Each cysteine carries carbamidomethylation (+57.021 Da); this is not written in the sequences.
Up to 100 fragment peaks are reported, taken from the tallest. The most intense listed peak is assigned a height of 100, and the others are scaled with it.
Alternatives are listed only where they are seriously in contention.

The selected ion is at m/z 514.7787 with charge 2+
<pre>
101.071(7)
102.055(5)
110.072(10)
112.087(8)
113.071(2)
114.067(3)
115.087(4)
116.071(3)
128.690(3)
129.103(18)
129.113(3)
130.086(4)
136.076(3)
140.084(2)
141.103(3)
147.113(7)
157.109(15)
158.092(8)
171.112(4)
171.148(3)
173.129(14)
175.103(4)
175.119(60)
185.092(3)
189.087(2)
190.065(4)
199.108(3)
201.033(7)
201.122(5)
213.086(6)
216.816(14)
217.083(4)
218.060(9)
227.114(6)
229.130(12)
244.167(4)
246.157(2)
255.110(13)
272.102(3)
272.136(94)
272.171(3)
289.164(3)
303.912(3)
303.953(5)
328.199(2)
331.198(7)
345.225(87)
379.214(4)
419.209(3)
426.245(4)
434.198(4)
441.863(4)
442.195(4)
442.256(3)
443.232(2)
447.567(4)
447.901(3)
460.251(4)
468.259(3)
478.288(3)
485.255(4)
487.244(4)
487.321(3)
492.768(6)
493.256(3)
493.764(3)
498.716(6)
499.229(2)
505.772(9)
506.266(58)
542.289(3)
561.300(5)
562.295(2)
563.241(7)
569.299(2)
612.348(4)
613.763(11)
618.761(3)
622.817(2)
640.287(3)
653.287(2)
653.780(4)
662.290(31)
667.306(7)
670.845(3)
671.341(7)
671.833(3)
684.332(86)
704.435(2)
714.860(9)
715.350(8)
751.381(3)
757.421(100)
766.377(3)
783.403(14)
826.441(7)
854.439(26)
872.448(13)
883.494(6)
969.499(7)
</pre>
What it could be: {"RDPVTDVAR": "secure, 99%"}
Molecular formula: C42H73N15O15 | Bond coverage: 7 of 8 | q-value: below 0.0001 | Taxon: Mus musculus | Measured neutral mass: 1027.543 Da
Peaks accounted for: imm(R-NH3) at 112.09, a1 at 129.11, y1-H2O at 157.11, y1-NH3 at 158.09, int. VA at 171.11, int. VT-CO at 173.13, y1 at 175.12, int. DP-CO at 185.09, int. TD-CO at 189.09, int. VT at 201.12, int. DP at 213.09, int. TD at 217.08, y2-NH3 at 229.13, y2 at 246.16, b2-NH3 at 255.11, b2 at 272.14, y3-NH3 at 328.20, y3 at 345.23, y7^2 at 379.21, b8-NH3^2 at 419.21, y4 at 460.25, b4 at 468.26, p-H2O^2 at 505.77, p-NH3^2 at 506.27, y5 at 561.30, b6-NH3 at 667.31, b6 at 684.33, y7 at 757.42, b7-NH3 at 766.38, b7 at 783.40, a8 at 826.44, b8 at 854.44, y8 at 872.45

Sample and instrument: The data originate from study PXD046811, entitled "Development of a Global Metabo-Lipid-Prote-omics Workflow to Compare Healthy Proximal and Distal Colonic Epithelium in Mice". Organism(s): Mus musculus. Conditions of this sample: genotype: wild type; health: healthy. The peptides come from proteins digested with trypsin. Precursors were fragmented using HCD; instrument: Q Exactive HF-X.